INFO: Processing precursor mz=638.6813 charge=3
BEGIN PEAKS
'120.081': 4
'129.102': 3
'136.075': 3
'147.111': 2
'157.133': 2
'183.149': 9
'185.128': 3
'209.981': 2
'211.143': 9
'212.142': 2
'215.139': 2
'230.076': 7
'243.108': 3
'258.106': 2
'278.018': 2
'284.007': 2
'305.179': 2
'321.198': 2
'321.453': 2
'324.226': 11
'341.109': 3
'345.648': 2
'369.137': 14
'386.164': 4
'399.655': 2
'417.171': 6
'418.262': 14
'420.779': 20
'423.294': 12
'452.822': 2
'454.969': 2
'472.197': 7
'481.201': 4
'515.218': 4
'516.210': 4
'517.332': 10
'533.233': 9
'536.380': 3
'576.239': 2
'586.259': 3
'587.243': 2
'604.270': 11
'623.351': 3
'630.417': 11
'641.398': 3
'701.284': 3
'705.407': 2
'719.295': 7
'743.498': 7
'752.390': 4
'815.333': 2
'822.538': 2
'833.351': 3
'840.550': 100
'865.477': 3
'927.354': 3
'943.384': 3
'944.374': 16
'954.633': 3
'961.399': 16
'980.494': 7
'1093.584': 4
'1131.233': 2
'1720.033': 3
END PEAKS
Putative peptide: QEQFADNQIPLLVIGTK
Conf.: almost certain
PTMs: none | Elemental formula: C86H140N22O27 | Calculated monoisotopic mass: 1913.0258 Da | Precursor error: -2.0 ppm | Backbone bonds with an ion: 13 of 16 | Taxon: Homo sapiens | Measured neutral mass: 1913.022 Da | Residues the ladder does not order: Q1-E2, N7-Q8, G15-T16
Marked peaks:
BEGIN PEAKS
'120.081': 4 immonium F
'129.102': 3 y1-H2O
'136.075': 3 ?
'147.111': 2 y1
'157.133': 2 ?
'183.149': 9 int(IP-CO)
'185.128': 3 ?
'209.981': 2 ?
'211.143': 9 int(IP)
'212.142': 2 ?
'215.139': 2 ?
'230.076': 7 int(DN)
'243.108': 3 int(NQ)
'258.106': 2 b2
'278.018': 2 ?
'284.007': 2 ?
'305.179': 2 y3
'321.198': 2 ?
'321.453': 2 ?
'324.226': 11 int(IPL)
'341.109': 3 ?
'345.648': 2 ?
'369.137': 14 b3-NH3
'386.164': 4 b3
'399.655': 2 ?
'417.171': 6 ?
'418.262': 14 y4
'420.779': 20 y8²⁺
'423.294': 12 int(PLLV)
'452.822': 2 ?
'454.969': 2 ?
'472.197': 7 ?
'481.201': 4 ?
'515.218': 4 b4-H2O
'516.210': 4 b4-NH3
'517.332': 10 y5
'533.233': 9 b4
'536.380': 3 int(PLLVI)
'576.239': 2 ?
'586.259': 3 b5-H2O
'587.243': 2 b5-NH3
'604.270': 11 b5
'623.351': 3 ?
'630.417': 11 y6
'641.398': 3 ?
'701.284': 3 b6-H2O
'705.407': 2 ?
'719.295': 7 b6
'743.498': 7 y7
'752.390': 4 ?
'815.333': 2 b7-H2O
'822.538': 2 y8-H2O
'833.351': 3 ?
'840.550': 100 y8
'865.477': 3 ?
'927.354': 3 ?
'943.384': 3 b8-H2O
'944.374': 16 b8-NH3
'954.633': 3 ?
'961.399': 16 b8
'980.494': 7 ?
'1093.584': 4 ?
'1131.233': 2 ?
'1720.033': 3 ?
END PEAKS

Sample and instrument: In terms of species, the sample is from Homo sapiens. Fragmented by HCD.